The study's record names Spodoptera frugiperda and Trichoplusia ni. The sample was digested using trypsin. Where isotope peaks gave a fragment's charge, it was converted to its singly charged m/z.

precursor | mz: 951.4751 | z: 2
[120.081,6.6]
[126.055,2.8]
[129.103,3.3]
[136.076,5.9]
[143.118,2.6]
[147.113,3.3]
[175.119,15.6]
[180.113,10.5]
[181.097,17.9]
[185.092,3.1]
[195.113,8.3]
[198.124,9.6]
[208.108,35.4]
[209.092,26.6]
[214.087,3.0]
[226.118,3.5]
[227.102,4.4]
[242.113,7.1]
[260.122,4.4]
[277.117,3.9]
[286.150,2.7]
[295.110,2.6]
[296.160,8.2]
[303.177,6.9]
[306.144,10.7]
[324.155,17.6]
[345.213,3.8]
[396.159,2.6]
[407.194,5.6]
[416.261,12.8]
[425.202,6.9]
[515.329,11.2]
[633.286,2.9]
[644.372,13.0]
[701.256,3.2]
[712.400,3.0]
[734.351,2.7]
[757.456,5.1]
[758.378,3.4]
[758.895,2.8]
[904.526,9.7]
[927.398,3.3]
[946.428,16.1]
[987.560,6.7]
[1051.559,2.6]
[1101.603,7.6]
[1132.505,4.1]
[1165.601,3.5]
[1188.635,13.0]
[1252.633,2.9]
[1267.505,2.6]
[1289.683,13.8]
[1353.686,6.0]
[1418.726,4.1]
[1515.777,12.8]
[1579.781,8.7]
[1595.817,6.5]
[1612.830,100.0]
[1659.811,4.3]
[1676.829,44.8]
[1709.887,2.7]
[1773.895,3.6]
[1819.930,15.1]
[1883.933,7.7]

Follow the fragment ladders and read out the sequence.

In neutral form, the 2+ precursor at m/z 951.4751 has a mass of 1900.936 Da.

Series: y; read from: C-terminus; start: water plus a proton (19.018):
y1 175.119: +156.101 = R
y2 303.177: +128.058 = Q
y3 416.261: +113.084 = L/I
y4 515.329: +99.068 = V
y5 644.372: +129.043 = E
y6 757.456: +113.084 = L/I
y7 904.526: +147.070 = F
y8 1051.559: +147.033 = M(+15.99)
y9 1165.601: +114.042 = N
y10 1252.633: +87.032 = S
y11 1353.686: +101.053 = T
y13 1579.781: +226.095 = a gap that fits E + P (order open)
y14 1676.829: +97.048 = P
y15 1773.895: +97.066 = P
What remains between the final y ion and the whole peptide (MH+)? 128.05 = Q

Result: QPP<226.095>TSNM[+15.9949]FLEVLQR, incomplete where a mass is shown. Leu and Ile weigh the same, so both are written L.

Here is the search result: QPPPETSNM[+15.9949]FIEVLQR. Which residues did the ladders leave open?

226.095: PE, 226.095 by calculation
Whole peptide: calculated 1900.935 Da, measured 1900.936.

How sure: 99%
Peak identities: 1612.830 [y14-CH4SO], 1676.829 [y14], 208.108 [b2-H2O], 209.092 [b2-NH3], 324.155 [PPE internal], 175.119 [y1], 1289.683 [y11-CH4SO], 644.372 [y5], 1188.635 [y10-CH4SO], 1515.777 [y13-CH4SO], 416.261 [y3], 515.329 [y4], 306.144 [b3-NH3], 904.526 [y7], 198.124 [a2], 1579.781 [y13], 195.113 [PP internal], 1101.603 [y9-CH4SO], 425.202 [PPET internal], 303.177 [y2], 987.560 [y8-CH4SO], 120.081 [imm F], 1353.686 [y11], 757.456 [y6], 227.102 [PE internal], 1659.811 [y14-NH3], 1418.726 [y12-CH4SO], 1773.895 [y15], 1165.601 [y9], 226.118 [b2], 633.286 [b6-NH3], 1252.633 [y10], 1709.887 [y15-CH4SO], 286.150 [y2-NH3], 295.110 [M[+15.9949]F internal], 1051.559 [y8]